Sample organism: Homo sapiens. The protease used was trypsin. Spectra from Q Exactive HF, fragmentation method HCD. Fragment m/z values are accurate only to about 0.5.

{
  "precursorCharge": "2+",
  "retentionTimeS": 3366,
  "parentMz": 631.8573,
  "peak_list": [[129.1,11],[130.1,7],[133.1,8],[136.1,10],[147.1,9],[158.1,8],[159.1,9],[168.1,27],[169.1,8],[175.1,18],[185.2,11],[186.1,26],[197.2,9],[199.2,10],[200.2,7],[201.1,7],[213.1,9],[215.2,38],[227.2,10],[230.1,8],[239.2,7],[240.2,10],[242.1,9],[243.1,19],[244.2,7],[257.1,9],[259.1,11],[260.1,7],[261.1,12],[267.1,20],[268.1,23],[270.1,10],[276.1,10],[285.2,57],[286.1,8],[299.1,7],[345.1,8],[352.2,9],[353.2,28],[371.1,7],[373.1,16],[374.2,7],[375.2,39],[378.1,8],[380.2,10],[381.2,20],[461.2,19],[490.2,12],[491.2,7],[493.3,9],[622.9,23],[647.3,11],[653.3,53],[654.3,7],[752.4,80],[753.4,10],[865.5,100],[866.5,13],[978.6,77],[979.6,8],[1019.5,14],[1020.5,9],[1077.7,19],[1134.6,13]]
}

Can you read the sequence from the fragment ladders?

With m/z 631.8573 and charge 2+, the precursor has a neutral mass of 1261.700 Da.

y ions read from the C-terminal end; the starting point is water plus a proton (19.018):
y1 175.1: +156.1 = R
y2 276.1: +101.0 = T
y3 375.2: +99.1 = V
y4 490.2: +115.0 = D
y5 653.3: +163.1 = Y
y6 752.4: +99.1 = V
y7 865.5: +113.1 = L/I
y8 978.6: +113.1 = L/I
y9 1077.7: +99.1 = V
y10 1134.6: +56.9 = G
From: last y ion; to: whole peptide (MH+); difference: 128.1 = K/Q

b series read N-terminus first; origin at a proton (1.007):
b2 186.1: +185.1 = a gap that could be A + N, or G + K/Q
b3 285.2: +99.1 = V

The spectrum matches QGVILVYDVTR, whose calculated mass is 1261.703 Da. The steps do not tell L from I or K from Q, so the letters chosen there are not shown by the ladders.

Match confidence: secure, 99%
Peak identities:
ion	m/z
y7+	865.5
y6+	752.4
y8+	978.6
b3+	285.2
y5+	653.3
y3+	375.2
b2-H2O+	168.1
b2+	186.1
precursor-H2O++	622.9
b3-NH3+	268.1
b4-NH3+	381.2
b3-H2O+	267.1
y9+	1077.7
y1+	175.1
y7+ isotope	866.5
y10+	1134.6
y4+	490.2
y2-NH3+	259.1
y2+	276.1
b4-H2O+	380.2
imm Y	136.1
y6+ isotope	753.4
a3+	257.1
b5-H2O+	493.3
y8+ isotope	979.6
y5+ isotope	654.3